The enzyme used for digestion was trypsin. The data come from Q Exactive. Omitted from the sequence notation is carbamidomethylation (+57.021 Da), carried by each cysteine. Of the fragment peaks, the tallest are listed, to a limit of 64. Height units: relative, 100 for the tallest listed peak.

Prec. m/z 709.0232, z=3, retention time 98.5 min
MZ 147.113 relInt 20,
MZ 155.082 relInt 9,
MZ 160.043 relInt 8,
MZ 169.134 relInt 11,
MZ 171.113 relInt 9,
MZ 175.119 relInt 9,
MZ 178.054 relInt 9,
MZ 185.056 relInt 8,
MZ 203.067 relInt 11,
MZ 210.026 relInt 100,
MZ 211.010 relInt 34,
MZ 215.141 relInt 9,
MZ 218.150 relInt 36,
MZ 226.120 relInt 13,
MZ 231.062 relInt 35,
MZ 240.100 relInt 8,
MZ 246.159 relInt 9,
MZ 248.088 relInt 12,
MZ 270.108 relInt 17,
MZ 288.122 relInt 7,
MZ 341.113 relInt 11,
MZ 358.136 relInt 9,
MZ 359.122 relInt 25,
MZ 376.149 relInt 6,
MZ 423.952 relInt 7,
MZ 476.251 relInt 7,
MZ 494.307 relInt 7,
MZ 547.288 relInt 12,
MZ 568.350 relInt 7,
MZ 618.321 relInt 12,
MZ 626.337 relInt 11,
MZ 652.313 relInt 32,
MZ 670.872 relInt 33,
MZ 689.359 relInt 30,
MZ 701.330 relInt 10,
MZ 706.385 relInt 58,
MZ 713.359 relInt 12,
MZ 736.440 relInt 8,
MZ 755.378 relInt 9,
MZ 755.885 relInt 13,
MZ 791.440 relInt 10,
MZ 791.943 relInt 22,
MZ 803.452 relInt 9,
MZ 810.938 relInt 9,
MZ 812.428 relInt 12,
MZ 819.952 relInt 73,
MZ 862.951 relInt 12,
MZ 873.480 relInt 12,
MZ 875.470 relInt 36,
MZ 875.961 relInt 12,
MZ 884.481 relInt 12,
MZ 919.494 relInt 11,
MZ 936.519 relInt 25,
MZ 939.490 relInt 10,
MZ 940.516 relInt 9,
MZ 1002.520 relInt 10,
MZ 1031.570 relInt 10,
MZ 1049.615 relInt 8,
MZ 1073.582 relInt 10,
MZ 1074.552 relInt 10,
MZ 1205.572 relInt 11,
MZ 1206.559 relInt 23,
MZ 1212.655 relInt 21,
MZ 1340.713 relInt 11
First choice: DDQQGGIAGAYLAEKFKDAK
Estimated probability: 99%
Lower-ranked matches: none
Elemental formula: C93H145N25O32
Monoisotopic mass: 2124.0487 Da
Bonds covered: 12 of 19
Assigned peaks: 819.95 (y16++), 706.39 (y13++), 875.47 (y17-NH3++), 218.15 (y2), 231.06 (b2), 670.87 (y12++), 936.52 (y8), 359.12 (b3), 1212.66 (y10), 147.11 (y1), 203.07 (a2), 1340.71 (y12), 341.11 (b3-H2O), 919.49 (y8-NH3), 791.44 (y15++), 939.49 (y18-NH3++), 171.11 (int. GI), 810.94 (y16-H2O++), 1049.62 (y9), 736.44 (y6), 476.25 (int. AEKF)